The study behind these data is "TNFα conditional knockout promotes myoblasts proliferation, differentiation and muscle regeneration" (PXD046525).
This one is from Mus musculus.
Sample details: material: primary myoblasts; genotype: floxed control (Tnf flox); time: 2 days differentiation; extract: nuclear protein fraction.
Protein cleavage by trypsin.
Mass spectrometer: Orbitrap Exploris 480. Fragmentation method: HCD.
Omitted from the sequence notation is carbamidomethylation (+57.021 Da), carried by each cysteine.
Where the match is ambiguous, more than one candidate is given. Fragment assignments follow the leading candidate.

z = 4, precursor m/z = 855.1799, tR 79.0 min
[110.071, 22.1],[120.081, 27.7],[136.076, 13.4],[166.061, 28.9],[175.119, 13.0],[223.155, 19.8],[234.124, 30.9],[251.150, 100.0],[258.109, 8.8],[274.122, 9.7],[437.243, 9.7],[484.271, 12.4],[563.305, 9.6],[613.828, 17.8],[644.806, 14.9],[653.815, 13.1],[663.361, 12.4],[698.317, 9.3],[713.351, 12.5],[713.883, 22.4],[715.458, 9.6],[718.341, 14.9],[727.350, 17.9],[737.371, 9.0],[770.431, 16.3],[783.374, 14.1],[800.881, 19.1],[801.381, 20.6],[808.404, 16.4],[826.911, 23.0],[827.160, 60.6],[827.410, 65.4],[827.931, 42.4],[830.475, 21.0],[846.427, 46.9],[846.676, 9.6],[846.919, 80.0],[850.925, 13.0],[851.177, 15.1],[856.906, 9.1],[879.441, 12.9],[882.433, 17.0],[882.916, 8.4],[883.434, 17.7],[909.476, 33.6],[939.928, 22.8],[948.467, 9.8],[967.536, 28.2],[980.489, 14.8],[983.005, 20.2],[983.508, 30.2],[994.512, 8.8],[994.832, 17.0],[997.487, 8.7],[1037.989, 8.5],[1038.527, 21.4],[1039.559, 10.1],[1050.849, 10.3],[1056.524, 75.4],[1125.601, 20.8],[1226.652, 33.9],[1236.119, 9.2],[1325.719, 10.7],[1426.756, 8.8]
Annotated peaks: 175.12 = y(1) +R | 715.46 = y(6) | 830.48 = y(7) +D | 967.54 = y(8) +H | 484.27 = y(8)(2+) | 1125.60 = y(10) +SA | 563.31 = y(10)(2+) | 1226.65 = y(11) +T | 613.83 = y(11)(2+) | 1325.72 = y(12) +V | 663.36 = y(12)(2+) | 1426.76 = y(13) +T | 713.88 = y(13)(2+) | 770.43 = y(14)(2+) +L | 827.93 = y(15)(2+) +D | 909.48 = y(16)(2+) +Y | 983.01 = y(17)(2+) +F | 826.91 = y(28)(4+) | 251.15 = b(2) +LH | 948.47 = b(7) | 653.82 = b(11)(2+) | 727.35 = b(12)(2+) +F | 800.88 = b(13)(2+) +F | 939.93 = b(15)(2+) +YD | 644.81 = b(11)-H2O(2+) | 718.34 = b(12)-H2O(2+) | 1037.99 = b(17)-H2O(2+) | 223.16 = a(2) | 850.93 = prec-NH3(4+) | 110.07 = H immonium | 120.08 = F immonium | 136.08 = Y immonium | 801.38 = b(13)(2+)+i | 827.16 = y(28)(4+)+i | 827.41 = y(28)(4+)+2i | 851.18 = prec-NH3(4+)+i | 983.51 = y(17)(2+)+i
First choice: LHWERPEPSSSFFYDLTVTSAHDQSLVLR
How sure: near certain, 99%
Lower-ranked matches: n/a
Chemical formula: C155H229N41O47
Precursor error: +3.4 ppm
Explained intensity: 62%
Cleavages seen: 16 of 28
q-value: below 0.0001
Protein's organism: Mus musculus
Neutral mass: 3416.690 Da
Order not fixed by the main ion series: W3-E7, P8-S11, S20-A21, Q24-L28
Probable co-eluting peptide: LCYVALDFEQEM[+15.9949]ATAASSSSLEK/3 at m/z 856.07, with 274.12 = b(2) | 737.37 = y(7) | 808.40 = y(8) | 879.44 = y(9) | 980.49 = y(10)